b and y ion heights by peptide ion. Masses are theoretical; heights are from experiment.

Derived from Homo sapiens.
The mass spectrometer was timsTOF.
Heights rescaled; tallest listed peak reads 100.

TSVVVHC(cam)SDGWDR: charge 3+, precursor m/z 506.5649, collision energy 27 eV
665.3038(100) [y11++]
516.7012(99) [y8++]
735.3057(94) [y6]
566.2355(83) [y9++]
288.1554(75) [b3]
783.3818(68) [b7]
615.7697(55) [y10++]
708.8199(55) [y12++]
1230.5320(30) [y10]
648.2736(29) [y5]
1032.3953(25) [y8]
1131.4636(20) [y9]
895.3363(19) [y7]
533.2466(17) [y4]

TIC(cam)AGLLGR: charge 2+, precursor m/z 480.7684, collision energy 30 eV
458.3085(100) [y4]
746.3978(61) [y7]
345.2245(32) [y3]
586.3671(29) [y6]
859.4818(28) [y8]
375.1697(27) [b3]
729.3964(22) [b7]

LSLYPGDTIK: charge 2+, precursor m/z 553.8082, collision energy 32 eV
630.3457(100) [y6]
260.1969(87) [y2]
361.2445(85) [y3]
533.2930(66) [y5]
201.1234(63) [b2]
793.4091(56) [y7]
631.3450(38) [b6]
993.5251(22) [y9]
314.2074(20) [b3]
847.4196(17) [b8]

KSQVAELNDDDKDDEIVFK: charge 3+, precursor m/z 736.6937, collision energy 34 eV
957.9500(100) [b17++]
729.8390(71) [b13++]
612.2932(70) [y10++]
851.8738(65) [b15++]
554.7797(55) [y9++]
1040.4895(55) [y18++]
506.3337(54) [y4]
294.1812(44) [y2]
996.9734(44) [y17++]
643.3409(43) [b6]
865.4302(43) [y7]
932.9442(41) [y16++]
1031.4843(38) [b18++]
750.4033(37) [y6]
635.3763(35) [y5]
443.2613(34) [b4]
787.3525(32) [b14++]
756.4250(26) [b7]
1100.5219(7) [b10]

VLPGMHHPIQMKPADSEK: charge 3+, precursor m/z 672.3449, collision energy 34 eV
690.8506(100) [y12++]
213.1598(95) [b2]
901.9374(95) [y16++]
759.3801(62) [y13++]
622.3212(60) [y11++]
478.2144(56) [y4]
1243.6351(56) [y11]
958.4795(55) [y17++]
276.1554(51) [y2]
498.2745(51) [b5]
555.7975(45) [b10++]
646.3043(45) [y6]
853.4111(45) [y15++]
772.3923(38) [b7]
774.3992(38) [y7]
905.4397(35) [y8]
1033.4983(20) [y9]
363.1874(7) [y3]
1380.6940(7) [y12]

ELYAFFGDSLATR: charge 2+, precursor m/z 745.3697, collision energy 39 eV
243.1339(100) [b2]
866.4366(81) [y8]
662.3468(66) [y6]
547.3198(42) [y5]
1084.5422(38) [y10]
1013.5051(30) [y9]
624.3028(26) [b5]
1247.6055(24) [y11]
719.3682(22) [y7]

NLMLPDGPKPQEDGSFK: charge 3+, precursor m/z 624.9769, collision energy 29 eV
823.3981(100) [y15++]
757.8779(92) [y14++]
701.3359(91) [y13++]
595.2960(79) [y11++]
359.1747(76) [b3]
438.2347(56) [y4]
907.4156(43) [y8]

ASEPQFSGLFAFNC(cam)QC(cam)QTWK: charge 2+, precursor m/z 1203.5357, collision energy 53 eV
660.2988(100) [b6]
434.2398(95) [y3]
917.4363(91) [b9]
1271.5295(84) [y9]
804.3522(77) [b8]
850.3876(77) [y6]
722.3290(76) [y5]
333.1921(74) [y2]
1010.4183(74) [y7]
1064.5048(65) [b10]
1124.4612(52) [y8]
747.3308(32) [b7]

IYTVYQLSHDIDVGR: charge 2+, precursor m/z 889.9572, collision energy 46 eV
768.3926(100) [b6]
898.4377(76) [y8]
378.2024(57) [b3]
277.1547(54) [b2]
1011.5218(47) [y9]
559.3198(36) [y5]
1139.5803(35) [y10]
477.2708(32) [b4]
331.2088(32) [y3]
1220.5946(30) [b10]
1302.6437(26) [y11]
640.3341(26) [b5]
1502.7598(21) [y13]
674.3468(18) [y6]
1333.6787(14) [b11]
881.4767(13) [b7]
446.2358(12) [y4]
811.4057(6) [y7]